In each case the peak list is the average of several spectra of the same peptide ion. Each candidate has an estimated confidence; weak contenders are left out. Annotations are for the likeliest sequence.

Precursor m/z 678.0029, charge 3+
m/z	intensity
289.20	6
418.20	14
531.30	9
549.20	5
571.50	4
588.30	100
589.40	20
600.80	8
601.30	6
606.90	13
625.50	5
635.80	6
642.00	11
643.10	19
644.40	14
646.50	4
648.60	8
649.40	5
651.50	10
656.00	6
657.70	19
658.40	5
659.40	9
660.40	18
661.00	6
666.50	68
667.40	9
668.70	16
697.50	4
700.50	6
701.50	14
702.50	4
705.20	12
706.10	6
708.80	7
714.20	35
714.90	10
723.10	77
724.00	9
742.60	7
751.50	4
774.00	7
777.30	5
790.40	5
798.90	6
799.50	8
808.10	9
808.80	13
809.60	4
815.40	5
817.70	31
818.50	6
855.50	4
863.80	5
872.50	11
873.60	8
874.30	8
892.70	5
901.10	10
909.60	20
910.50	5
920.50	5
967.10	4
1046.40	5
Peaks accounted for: 289.20 y2; 418.20 y3; 531.30 y4; 588.30 y5; 701.50 y6; 815.40 y7; 872.50 y8; 774.00 y14++; 817.70 y15++; 874.30 y16++; 909.60 y17++; 606.90 y17+++; 967.10 y18++; 601.30 b6; 666.50 b13++; 723.10 b14++; 751.50 b15++; 808.10 b16++; 714.20 b14-H2O++ or b14-NH3++; 589.40 y5 iso1; 702.50 y6 iso1; 873.60 y8 iso1
Top candidate: VDALSDKDTTNGNIGLENR
How sure: 0.99
PTMs: none
Intensity explained: 59%
Bonds covered: 13 of 18
Protein match: Nucleolar protein 58 (nop58, Q9P7S7)
Protein's organism: Schizosaccharomyces pombe

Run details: Source species: Schizosaccharomyces pombe. Fragment ions were generated by CID. MS2 resolution: low (0.5 m/z tolerance).